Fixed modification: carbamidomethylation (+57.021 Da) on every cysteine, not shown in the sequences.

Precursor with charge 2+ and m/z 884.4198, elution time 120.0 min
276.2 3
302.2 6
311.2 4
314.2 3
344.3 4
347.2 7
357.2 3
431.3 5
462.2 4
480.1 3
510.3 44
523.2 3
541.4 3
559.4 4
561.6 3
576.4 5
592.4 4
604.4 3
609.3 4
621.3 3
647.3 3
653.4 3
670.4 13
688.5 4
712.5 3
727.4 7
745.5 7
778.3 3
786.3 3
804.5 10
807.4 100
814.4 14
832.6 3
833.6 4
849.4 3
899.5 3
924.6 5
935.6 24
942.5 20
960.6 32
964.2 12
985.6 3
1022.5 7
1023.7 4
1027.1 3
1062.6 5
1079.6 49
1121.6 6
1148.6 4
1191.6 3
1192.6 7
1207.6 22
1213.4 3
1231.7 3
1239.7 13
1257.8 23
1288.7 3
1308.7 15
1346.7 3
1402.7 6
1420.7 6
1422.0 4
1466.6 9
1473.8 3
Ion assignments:
964.2: y9
804.5: b9
1466.6: b15
1192.6: b13
302.2: y3
1121.6: b12
462.2: y4
1148.6: y11
592.4: a7
786.3: b9-H2O
778.3: y7
1288.7: b14-H2O
647.3: y6
Candidate peptides:
1. HPSGAAVAIADMANCPVS [90%]
PTMs: only the fixed ones | Molecular formula: C73H118N22O25S2 | Error: +9.6 ppm | Neutral mass: 1766.825 Da | Order not fixed by the main ion series: H1-V7, A8-I9, A10-D11, P16-S18

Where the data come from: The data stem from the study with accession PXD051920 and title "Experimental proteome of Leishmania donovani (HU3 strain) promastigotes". The specimen is from Leishmania donovani. Sample conditions: strain: HU3; material: promastigote cells; time: mid-logarithmic growth phase; medium: RPMI with 10% fetal bovine serum and hemin. The digestion used trypsin. These spectra were measured on LTQ Orbitrap Velos. MS2 resolution: low (0.5 m/z tolerance).